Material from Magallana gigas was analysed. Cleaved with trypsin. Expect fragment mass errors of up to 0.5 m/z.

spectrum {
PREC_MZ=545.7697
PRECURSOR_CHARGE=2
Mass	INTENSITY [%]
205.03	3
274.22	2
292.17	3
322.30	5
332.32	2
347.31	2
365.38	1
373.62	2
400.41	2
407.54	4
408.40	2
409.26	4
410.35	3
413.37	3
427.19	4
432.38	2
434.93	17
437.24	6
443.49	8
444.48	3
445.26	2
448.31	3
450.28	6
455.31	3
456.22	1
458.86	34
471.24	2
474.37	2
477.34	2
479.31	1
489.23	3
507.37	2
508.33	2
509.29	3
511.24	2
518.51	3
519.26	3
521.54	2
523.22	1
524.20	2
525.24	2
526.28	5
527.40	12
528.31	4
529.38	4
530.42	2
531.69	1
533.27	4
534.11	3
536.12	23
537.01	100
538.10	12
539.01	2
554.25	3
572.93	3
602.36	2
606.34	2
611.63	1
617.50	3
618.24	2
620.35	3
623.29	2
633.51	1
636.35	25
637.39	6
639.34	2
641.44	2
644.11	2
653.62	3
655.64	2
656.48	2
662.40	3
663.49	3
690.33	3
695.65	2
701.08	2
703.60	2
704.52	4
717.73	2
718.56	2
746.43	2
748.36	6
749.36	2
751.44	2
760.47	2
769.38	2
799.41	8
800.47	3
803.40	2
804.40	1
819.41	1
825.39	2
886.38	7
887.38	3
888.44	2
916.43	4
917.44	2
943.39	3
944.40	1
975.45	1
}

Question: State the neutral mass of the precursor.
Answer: In daltons, 1089.525, from (m/z − 1.00728) × 2.

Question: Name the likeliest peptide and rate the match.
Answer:
#1 FGSYVSQFR 0.99

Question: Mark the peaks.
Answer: 322.30 [y2]; 450.28 [y3]; 636.35 [y5]; 799.41 [y6]; 886.38 [y7]; 443.49 [y7^2+]; 943.39 [y8]; 205.03 [b2]; 292.17 [b3]; 455.31 [b4]; 554.25 [b5]; 916.43 [b8]; 519.26 [y4-H2O]; 434.93 [y7-H2O^2+]; 437.24 [b4-H2O]; 427.19 [a4]; 526.28 [a5]; 537.01 [p-H2O^2+]; 456.22 [b4 13C]; 637.39 [y5 13C]; 800.47 [y6 13C]; 887.38 [y7 13C]; 917.44 [b8 13C]; 944.40 [y8 13C]